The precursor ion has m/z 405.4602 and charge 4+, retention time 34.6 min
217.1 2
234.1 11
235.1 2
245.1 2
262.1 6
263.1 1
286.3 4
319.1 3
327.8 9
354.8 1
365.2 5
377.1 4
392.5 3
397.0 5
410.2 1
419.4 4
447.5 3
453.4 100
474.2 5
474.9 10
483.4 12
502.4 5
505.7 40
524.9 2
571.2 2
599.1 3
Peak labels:
- y(5)++, 286.3
- y(7)++, 419.4
- y(8)++, 483.4
- b(3)++, 327.8
- b(6)++, 524.9
Shortlist:
1) (+229.16)-NFYQEHPDLAR, probability 90%
PTMs: a TMT 6/10/11-plex tag on the N-terminus; Chemical formula: C70[13C]4H108N19[15N]O21; Calculated mass: 1617.8102 Da; Bonds covered: 3 of 10; Species: Homo sapiens

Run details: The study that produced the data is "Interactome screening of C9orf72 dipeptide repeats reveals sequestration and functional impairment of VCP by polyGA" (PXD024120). Species: Homo sapiens. The protease used was trypsin. Precursors were fragmented using CID; instrument: Orbitrap Fusion Lumos. The fragment scans are low resolution (about ±0.5 m/z).